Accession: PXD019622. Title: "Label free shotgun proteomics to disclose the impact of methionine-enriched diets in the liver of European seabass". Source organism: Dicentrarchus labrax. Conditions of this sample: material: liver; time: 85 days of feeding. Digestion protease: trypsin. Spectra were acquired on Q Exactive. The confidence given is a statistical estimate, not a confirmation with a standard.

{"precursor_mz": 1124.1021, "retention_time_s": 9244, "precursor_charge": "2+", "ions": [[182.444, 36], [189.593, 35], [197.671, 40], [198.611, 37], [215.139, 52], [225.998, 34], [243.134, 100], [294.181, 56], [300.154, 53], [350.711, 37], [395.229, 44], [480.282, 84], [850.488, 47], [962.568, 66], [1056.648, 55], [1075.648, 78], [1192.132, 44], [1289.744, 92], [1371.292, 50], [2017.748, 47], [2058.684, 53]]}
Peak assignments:
294.181,y2 +FK
480.282,y4 +SV
962.568,y8
1075.648,y9 +L
1289.744,y11 +DV
243.134,b2 +EL
395.229,b4-H2O
215.139,a2
300.154,LGE internal
Shortlist:
1. ELLGEMDGIDVLLQQLSVFK | high, 90%
Modified residues: none
Calculated monoisotopic mass: 2246.1868 Da
Error: +1.3 ppm
Matched intensity: 55%
Neutral mass: 2246.190 Da
Residues the ladder does not order: E1-L2, L3-I9, D10-V11, L13-L16, S17-V18, F19-K20